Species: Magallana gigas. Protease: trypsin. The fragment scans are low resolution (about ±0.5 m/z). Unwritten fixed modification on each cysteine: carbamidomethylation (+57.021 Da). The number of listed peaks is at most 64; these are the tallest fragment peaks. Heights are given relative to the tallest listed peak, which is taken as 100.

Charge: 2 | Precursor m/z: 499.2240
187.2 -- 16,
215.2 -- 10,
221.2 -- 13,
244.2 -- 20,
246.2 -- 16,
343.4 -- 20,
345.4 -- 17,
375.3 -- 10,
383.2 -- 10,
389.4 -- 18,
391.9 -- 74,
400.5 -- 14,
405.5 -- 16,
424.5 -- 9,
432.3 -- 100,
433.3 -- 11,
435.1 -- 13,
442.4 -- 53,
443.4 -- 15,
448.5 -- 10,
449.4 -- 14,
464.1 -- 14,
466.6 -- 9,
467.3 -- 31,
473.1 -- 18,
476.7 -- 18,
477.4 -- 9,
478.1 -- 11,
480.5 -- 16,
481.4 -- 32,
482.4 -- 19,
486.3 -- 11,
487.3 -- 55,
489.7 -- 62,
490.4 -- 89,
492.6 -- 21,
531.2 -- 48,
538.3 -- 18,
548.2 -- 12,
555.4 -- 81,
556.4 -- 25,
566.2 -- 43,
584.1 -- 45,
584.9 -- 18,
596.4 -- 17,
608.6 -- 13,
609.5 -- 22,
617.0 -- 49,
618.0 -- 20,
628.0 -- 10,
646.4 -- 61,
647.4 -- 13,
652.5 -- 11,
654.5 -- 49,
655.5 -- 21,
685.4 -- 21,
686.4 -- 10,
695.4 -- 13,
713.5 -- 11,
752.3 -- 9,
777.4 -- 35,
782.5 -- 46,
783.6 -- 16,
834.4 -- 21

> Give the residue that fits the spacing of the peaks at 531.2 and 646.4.
Subtraction gives 115.2, which matches the residue mass of aspartate (D) (115.0).

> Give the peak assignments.
221.2 b2
246.2 y2
375.3 y3
389.4 y7(2+)
432.3 y4
433.3 y4 isotope
467.3 b4
490.4 precursor-H2O(2+)
531.2 y5
548.2 b5-H2O
566.2 b5
646.4 y6
647.4 y6 isotope
752.3 b7
777.4 y7
834.4 y8

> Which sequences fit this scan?
YGMDVGEAR (99%)

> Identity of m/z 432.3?
What appears at m/z 432.3 is y4, namely the last 4 residues (GEAR), charge 1+.

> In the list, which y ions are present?
y2, y3, y4, y5, y6, y7 and y8.

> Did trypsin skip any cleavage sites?
No, none.

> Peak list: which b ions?
b2, b4, b5 and b7.